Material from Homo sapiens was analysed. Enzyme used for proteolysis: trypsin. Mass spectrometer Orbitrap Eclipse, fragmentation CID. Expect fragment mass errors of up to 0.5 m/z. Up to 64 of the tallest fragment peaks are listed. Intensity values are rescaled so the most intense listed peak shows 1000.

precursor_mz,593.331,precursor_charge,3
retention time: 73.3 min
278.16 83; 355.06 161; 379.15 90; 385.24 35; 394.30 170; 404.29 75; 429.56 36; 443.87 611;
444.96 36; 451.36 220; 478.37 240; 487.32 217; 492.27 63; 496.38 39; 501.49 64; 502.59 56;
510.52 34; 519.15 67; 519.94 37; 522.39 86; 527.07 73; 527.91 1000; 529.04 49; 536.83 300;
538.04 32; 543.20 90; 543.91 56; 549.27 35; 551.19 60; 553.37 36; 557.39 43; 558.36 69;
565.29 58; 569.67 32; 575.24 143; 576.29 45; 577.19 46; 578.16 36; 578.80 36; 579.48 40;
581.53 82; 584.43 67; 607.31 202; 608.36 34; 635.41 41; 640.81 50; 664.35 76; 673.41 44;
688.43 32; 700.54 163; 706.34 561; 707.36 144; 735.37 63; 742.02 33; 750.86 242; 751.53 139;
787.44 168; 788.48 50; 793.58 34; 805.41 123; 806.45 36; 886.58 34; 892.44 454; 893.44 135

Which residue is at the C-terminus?
It is arginine (R).

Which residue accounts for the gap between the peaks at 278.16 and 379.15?
The spacing of 100.99 matches threonine (T), whose residue mass is 101.05.

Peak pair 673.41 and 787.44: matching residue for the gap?
Between the peaks lies a gap of 114.03, matching asparagine (N), for which the residue mass is 114.04.

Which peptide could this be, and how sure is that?
1. [TMTpro]-VPTANVSVVDLTCR 99%

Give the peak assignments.
y2: 278.16
y3: 379.15
y4: 492.27
y5: 607.31
y6: 706.34
y7: 805.41
y8: 892.44
y9(2+): 496.38
y10(2+): 553.37
b1: 404.29
b4: 673.41
b5: 787.44
b6: 886.58
b6(2+): 443.87
b8(2+): 536.83
b11(2+): 700.54
b12(2+): 750.86
b7-18(2+): 478.37
b8-18(2+): 527.91
y7-18(2+) or b5(2+): 394.30
b7(2+) or y9-18(2+): 487.32
y5+i: 608.36
y6+i: 707.36
b5+i: 788.48
y7+i: 806.45
y8+i: 893.44

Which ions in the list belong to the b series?
b1, b4, b5, b6, b8, b11 and b12.